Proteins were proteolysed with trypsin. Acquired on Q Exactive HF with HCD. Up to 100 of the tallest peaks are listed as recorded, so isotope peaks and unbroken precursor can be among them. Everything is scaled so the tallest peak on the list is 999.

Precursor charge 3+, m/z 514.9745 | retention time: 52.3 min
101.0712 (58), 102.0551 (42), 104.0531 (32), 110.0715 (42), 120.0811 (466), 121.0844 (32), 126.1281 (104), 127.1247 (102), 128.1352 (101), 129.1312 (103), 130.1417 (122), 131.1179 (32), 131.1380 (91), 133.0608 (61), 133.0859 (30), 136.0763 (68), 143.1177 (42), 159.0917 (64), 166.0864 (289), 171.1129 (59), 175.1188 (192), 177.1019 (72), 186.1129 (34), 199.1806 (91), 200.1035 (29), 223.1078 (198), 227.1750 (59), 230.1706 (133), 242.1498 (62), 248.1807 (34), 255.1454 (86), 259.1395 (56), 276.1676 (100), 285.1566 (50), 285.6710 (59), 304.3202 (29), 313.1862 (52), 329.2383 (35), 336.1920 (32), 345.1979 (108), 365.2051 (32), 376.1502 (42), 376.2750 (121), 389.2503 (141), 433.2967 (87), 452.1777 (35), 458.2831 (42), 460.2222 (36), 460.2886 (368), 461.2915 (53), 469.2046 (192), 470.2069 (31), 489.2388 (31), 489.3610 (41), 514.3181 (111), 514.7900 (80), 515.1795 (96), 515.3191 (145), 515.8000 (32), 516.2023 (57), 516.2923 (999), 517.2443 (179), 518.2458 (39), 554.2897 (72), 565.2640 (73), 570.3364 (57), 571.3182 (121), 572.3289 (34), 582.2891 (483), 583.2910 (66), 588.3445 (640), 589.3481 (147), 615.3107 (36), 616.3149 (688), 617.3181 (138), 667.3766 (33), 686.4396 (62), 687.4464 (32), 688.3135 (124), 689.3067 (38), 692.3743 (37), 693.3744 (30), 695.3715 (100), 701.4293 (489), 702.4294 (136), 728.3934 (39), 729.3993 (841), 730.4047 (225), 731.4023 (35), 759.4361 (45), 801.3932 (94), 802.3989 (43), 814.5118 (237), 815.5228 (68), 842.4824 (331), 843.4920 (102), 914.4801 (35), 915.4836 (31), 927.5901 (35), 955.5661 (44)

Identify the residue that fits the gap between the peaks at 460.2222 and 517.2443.
Gap: 57.0221 | Match: glycine (G) | Residue mass: 57.0215

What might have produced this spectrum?
[TMT6plex]-N[Deamidated]DGVLLLQALTR
Chance of being right: 99%

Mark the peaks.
{"175.1188": "y1+", "276.1676": "y2+", "389.2503": "y3+", "460.2886": "y4+", "588.3445": "y5+", "701.4293": "y6+", "814.5118": "y7+", "927.5901": "y8+", "345.1979": "b1+", "460.2222": "b2+", "517.2443": "b3+", "616.3149": "b4+", "729.3993": "b5+", "842.4824": "b6+", "955.5661": "b7+", "259.1395": "y2-NH3+", "570.3364": "y5-H2O+", "571.3182": "y5-NH3+", "285.6710": "y5-H2O++", "199.1806": "internal-LL-CO", "200.1035": "internal-QA", "227.1750": "internal-LL", "242.1498": "internal-LQ", "313.1862": "internal-LQA", "101.0712": "Imm-Q", "230.1706": "whole tag", "126.1281": "reporter", "127.1247": "reporter", "128.1352": "reporter", "129.1312": "reporter", "130.1417": "reporter", "131.1380": "reporter", "461.2915": "y4+ isotope", "518.2458": "b3+ isotope", "589.3481": "y5+ isotope", "617.3181": "b4+ isotope", "702.4294": "y6+ isotope", "730.4047": "b5+ isotope", "731.4023": "b5+ 2nd isotope", "843.4920": "b6+ isotope"}